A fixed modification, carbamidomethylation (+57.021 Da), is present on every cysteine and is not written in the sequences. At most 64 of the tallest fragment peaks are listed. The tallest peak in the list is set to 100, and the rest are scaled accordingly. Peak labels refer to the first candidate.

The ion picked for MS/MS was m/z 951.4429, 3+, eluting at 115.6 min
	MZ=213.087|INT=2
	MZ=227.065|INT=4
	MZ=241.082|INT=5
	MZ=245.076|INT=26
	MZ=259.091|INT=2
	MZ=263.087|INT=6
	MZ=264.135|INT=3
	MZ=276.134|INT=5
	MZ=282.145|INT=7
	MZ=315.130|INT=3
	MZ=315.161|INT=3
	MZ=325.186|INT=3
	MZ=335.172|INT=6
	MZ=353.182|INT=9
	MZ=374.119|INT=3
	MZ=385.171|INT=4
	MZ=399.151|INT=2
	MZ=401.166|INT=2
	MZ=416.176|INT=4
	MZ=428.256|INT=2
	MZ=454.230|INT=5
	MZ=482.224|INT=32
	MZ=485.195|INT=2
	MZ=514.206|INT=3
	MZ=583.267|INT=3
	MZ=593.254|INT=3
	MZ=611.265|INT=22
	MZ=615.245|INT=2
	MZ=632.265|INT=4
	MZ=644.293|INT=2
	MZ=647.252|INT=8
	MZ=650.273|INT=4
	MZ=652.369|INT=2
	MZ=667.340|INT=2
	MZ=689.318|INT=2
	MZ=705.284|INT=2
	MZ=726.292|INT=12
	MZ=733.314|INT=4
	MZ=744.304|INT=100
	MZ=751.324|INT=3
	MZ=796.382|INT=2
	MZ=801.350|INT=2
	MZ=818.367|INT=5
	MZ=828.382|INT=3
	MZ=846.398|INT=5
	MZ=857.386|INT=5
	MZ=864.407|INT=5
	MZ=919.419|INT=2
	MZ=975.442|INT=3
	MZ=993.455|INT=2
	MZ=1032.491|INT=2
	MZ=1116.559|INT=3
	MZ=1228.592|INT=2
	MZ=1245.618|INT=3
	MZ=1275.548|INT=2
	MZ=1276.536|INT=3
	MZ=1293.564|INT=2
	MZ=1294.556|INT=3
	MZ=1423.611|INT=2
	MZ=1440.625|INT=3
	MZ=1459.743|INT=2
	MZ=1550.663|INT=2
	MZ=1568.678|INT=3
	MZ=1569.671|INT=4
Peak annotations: 263.087 (y2), 647.252 (y6), 744.304 (y7), 857.386 (y8), 315.130 (b3), 416.176 (b4), 650.273 (b6), 751.324 (b7), 864.407 (b8), 993.455 (b9), 1293.564 (b12), 1440.625 (b13), 1568.678 (b14), 245.076 (y2-H2O), 374.119 (y3-H2O), 726.292 (y7-H2O), 399.151 (b4-NH3), 485.195 (b5-H2O), 632.265 (b6-H2O), 733.314 (b7-H2O), 846.398 (b8-H2O), 975.442 (b9-H2O), 1275.548 (b12-H2O), 1276.536 (b12-NH3), 1423.611 (b13-NH3), 1550.663 (b14-H2O), 241.082 (int(EE-H2O)), 259.091 (int(EE)), 264.135 (int(PPS-H2O)), 276.134 (int(FQ)), 282.145 (int(PPS)), 325.186 (int(NLP)), 353.182 (int(PPSA)), 385.171 (int(PSAE)), 482.224 (int(PPSAE)), 611.265 (int(PPSAEE)), 1569.671 (b14 13C)
Best hit: GQETSFTLENDAFQILSNLPPSAEED
Estimated confidence: confident
Elemental formula: C123H186N30O48
Bonds covered: 13 of 25
Organism: Sordaria macrospora
Neutral mass: 2851.307 Da
Cleavage: one end was not made by the enzyme
Stretches of unproven order: G1-E3, S5-F6, N10-A12, I15-N18, P21-E24, E25-D26

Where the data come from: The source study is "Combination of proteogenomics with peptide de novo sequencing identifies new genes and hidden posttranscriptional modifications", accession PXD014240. Organism: Sordaria macrospora. Sample details: strain: R19027 (wild type); genotype: wild type; genome: PRJNA391581; material: mycelium; time: 7 days; medium: BMM liquid medium; method: trypsin digestion, pH 8. Digestion protease: trypsin.